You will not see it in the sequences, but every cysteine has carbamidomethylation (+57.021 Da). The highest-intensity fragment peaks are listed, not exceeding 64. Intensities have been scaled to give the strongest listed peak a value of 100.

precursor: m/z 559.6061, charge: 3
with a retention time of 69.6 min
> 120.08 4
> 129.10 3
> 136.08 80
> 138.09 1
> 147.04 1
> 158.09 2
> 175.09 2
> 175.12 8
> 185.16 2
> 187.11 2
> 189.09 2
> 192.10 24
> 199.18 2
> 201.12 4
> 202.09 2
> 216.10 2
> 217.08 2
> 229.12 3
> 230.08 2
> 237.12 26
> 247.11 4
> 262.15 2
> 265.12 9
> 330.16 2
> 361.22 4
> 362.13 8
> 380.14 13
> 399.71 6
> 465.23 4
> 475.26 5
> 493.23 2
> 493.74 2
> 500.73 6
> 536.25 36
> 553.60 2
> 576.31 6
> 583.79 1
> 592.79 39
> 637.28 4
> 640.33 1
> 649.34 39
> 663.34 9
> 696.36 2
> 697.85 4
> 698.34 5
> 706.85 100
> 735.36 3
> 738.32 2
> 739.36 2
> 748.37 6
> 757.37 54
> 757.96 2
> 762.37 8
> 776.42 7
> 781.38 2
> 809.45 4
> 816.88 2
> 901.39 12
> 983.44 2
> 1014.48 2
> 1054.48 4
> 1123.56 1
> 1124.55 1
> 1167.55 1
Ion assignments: y1 +R at 175.12; y2 +S at 262.15; y3 +V at 361.22; y4 +N at 475.26; y5 +T at 576.31; y6 +S at 663.34; y7 +I at 776.42; y9²⁺ +SD(+21.98) at 500.73; y10²⁺ +A at 536.25; y11²⁺ +I at 592.79; y12²⁺ +L at 649.34; y13²⁺ +D at 706.85; y14²⁺ +T at 757.37; b2 +YT at 265.12; b3 +D at 380.14; b4 +L at 493.23; b8 at 901.39; b9 +I at 1014.48; y1-NH3 at 158.09; y9-NH3 at 983.44; y10-NH3 at 1054.48; y11-NH3 at 1167.55; y11-H2O²⁺ at 583.79; y12-H2O²⁺ at 640.33; y13-H2O²⁺ at 697.85; y13-NH3²⁺ at 698.34; y14-H2O²⁺ at 748.37; b2-H2O at 247.11; b3-H2O at 362.13; a2 at 237.12; a4 at 465.23; prec-H2O³⁺ at 553.60; VS internal at 187.11; ST internal at 189.09; IS internal at 201.12; TN internal at 216.10; TD internal at 217.08; DL internal at 229.12; TDL internal at 330.16; Imm-Y at 136.08
Top hit: YTDLIASDISTNVSR plus a sodium ion in place of a proton (+21.982 Da), site not determined (prob. 0.90)
Measured neutral mass: 1675.796 Da

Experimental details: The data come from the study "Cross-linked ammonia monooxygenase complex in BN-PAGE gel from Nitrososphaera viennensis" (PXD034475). This sample is of Nitrososphaera viennensis EN76 origin. Experimental condition: strain: EN76; material: membrane protein complex (ammonia monooxygenase band); treatment: DSSO cross-linking; medium: freshwater medium with ammonium chloride and pyruvate, continuous culture; extract: DDM membrane extract, BN-PAGE band 7. Peptides were generated by digestion with trypsin. Run on Q Exactive HF, fragmented with HCD.